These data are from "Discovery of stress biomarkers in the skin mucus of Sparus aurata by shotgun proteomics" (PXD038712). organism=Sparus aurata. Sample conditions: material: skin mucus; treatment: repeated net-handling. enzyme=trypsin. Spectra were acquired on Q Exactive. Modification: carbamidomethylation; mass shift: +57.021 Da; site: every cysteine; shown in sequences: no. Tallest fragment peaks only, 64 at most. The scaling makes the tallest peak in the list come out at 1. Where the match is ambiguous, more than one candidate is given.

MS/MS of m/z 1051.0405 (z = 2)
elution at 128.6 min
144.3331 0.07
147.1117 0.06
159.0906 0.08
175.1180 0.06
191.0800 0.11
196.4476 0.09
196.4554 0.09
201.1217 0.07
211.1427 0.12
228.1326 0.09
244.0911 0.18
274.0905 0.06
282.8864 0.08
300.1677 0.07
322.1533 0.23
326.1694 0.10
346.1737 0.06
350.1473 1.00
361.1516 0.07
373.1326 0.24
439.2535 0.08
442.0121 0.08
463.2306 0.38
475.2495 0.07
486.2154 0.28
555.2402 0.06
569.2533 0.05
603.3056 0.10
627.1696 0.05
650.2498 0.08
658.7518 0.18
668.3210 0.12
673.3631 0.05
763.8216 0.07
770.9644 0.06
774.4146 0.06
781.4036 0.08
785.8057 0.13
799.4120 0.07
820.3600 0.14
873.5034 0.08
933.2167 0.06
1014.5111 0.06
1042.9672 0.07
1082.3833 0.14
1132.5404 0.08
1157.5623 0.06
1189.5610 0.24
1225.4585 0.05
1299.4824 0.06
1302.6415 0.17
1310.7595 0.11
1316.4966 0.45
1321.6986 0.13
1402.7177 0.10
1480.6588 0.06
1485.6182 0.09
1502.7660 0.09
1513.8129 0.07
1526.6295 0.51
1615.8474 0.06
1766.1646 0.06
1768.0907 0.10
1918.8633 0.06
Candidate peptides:
- DQELITVIGTEEAVQEAQK, 0.99
Formula: C89H149N23O35 | Monoisotopic mass: 2100.0586 Da | Precursor mass error: +3.7 ppm | Share of listed intensity explained: 21% | Cleavages seen: 10 of 18 | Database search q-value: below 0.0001 | Source protein: Vigilin (HDLBP, A0A671VJ82) | Residues: 774-792 | Organism: Sparus aurata | Precursor neutral mass: 2100.066 Da | Residues whose order the peaks leave open: D1-Q2, T6-V7, T10-V14, E16-Q18
Peak identities: 147.11 -> y1+; 244.09 -> b2+; 373.13 -> b3+; 475.25 -> y4+; 486.22 -> b4+; 603.31 -> y5+; 781.40 -> b7-H2O+; 799.41 -> b7+; 1132.54 -> y10+; 1189.56 -> y11+; 1302.64 -> y12+; 1502.77 -> y14+; 1615.85 -> y15+